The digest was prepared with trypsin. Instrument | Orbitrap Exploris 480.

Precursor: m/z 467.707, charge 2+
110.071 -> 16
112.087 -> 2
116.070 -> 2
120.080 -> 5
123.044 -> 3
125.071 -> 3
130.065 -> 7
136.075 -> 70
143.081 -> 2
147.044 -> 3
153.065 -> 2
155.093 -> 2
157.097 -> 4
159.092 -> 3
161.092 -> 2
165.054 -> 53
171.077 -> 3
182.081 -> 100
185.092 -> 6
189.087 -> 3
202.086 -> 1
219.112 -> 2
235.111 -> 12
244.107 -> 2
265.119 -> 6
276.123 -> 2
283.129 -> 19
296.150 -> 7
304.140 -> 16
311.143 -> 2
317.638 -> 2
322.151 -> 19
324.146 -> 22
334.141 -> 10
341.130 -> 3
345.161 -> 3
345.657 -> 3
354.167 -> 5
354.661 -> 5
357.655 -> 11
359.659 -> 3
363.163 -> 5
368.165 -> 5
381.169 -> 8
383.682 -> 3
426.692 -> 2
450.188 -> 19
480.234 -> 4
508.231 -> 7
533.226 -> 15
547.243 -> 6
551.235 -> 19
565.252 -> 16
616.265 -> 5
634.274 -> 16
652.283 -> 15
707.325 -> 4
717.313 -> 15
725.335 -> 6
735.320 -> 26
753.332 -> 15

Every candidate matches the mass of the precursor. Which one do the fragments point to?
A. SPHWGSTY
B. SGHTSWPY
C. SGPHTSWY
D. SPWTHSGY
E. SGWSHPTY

Best fit: A

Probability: 99%
Matched peaks: 182.081 [y1]; 283.129 [y2]; 185.092 [b2]; 322.151 [b3]; 508.231 [b4]; 565.252 [b5]; 652.283 [b6]; 753.332 [b7]; 265.119 [y2-H2O]; 304.140 [b3-H2O]; 547.243 [b5-H2O]; 634.274 [b6-H2O]; 317.638 [b6-H2O++]; 735.320 [b7-H2O]; 368.165 [b7-H2O++]; 157.097 [a2]; 480.234 [a4]; 725.335 [a7]; 161.092 [ST-CO internal]; 171.077 [ST-H2O internal]; 189.087 [ST internal]; 244.107 [WG internal]; 296.150 [HW-CO internal]; 324.146 [HW internal]; 381.169 [HWG internal]; 110.071 [imm H]; 136.075 [imm Y]; 159.092 [imm W]